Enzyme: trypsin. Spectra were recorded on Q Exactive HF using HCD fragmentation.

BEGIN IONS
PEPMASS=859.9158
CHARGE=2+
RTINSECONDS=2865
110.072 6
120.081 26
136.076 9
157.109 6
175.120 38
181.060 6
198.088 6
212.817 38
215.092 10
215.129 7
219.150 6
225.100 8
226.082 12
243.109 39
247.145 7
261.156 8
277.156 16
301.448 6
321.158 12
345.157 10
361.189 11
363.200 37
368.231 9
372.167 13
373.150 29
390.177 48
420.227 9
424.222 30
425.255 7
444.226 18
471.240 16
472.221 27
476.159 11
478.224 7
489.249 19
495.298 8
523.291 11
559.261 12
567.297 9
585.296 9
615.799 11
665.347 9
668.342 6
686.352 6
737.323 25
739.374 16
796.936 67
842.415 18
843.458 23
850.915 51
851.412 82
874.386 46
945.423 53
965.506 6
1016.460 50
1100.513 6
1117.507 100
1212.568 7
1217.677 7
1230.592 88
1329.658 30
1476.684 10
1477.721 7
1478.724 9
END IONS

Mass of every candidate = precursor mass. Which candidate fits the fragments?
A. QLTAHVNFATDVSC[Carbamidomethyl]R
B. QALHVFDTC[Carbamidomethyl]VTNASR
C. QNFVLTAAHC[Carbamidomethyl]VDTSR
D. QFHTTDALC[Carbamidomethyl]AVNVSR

Best fit: C
The b and y ion matches total 3 for A, 1 for B, 15 for C and 1 for D.

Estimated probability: 99%
Fragment assignments:
1117.507	y10
1230.592	y11
851.412	p-NH3^2
945.423	y8
850.915	p-H2O^2
1016.460	y9
390.177	b3
874.386	y7
243.109	b2
175.120	y1
363.200	y3
1329.658	y12
373.150	b3-NH3
472.221	b4-NH3
120.081	immonium F
737.323	y6
489.249	b4
471.240	b4-H2O
372.167	b3-H2O
226.082	b2-NH3
559.261	y10^2
361.189	NFV internal
615.799	y11^2
225.100	b2-H2O
478.224	y4
247.145	FV internal
157.109	y1-H2O
110.072	immonium H
686.352	b6-NH3
219.150	FV-CO internal